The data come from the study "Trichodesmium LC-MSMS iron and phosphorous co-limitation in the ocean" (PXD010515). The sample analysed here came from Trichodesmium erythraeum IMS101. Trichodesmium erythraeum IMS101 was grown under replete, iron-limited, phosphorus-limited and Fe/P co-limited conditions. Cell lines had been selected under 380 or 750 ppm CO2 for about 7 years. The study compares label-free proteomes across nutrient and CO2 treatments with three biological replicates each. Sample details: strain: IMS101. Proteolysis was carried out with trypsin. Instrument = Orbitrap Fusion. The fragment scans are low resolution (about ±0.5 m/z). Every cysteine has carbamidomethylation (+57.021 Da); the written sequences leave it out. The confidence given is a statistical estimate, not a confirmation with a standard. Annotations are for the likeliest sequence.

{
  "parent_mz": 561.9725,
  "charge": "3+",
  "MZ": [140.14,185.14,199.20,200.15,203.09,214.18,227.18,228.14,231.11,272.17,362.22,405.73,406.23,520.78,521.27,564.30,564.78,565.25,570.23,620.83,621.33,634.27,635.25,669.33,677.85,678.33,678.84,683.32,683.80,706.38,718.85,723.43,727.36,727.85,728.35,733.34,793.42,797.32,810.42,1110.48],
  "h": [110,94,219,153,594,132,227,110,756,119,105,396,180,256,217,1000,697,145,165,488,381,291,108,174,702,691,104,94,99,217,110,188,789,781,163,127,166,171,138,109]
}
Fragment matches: y10(2+) at 564.30, y13(2+) at 727.36, b2 at 231.11, y12(2+) at 677.85, a2 at 203.09, y11(2+) at 620.83, y7(2+) at 405.73, y9(2+) or b10-18(2+) at 520.78, y6-17 at 706.38, y6 at 723.43, y7-17 at 793.42, b11-18(2+) at 570.23, y7 at 810.42, y2 at 272.17, y6(2+) at 362.22
Ranked matches:
#1 TEVNLSTESPVVRPR	99%
PTMs: none
Chemical formula: C71H122N22O25
Error: +0.3 ppm
Intensity explained: 52%
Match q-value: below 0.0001
From protein: Delta-aminolevulinic acid dehydratase (Tery_4608, Q10VZ2)
Location: 2-16
Species: Trichodesmium erythraeum
Observed mass: 1682.896 Da
Residues whose order the peaks leave open: T1-E2, S6-E8, P10-R13, P14-R15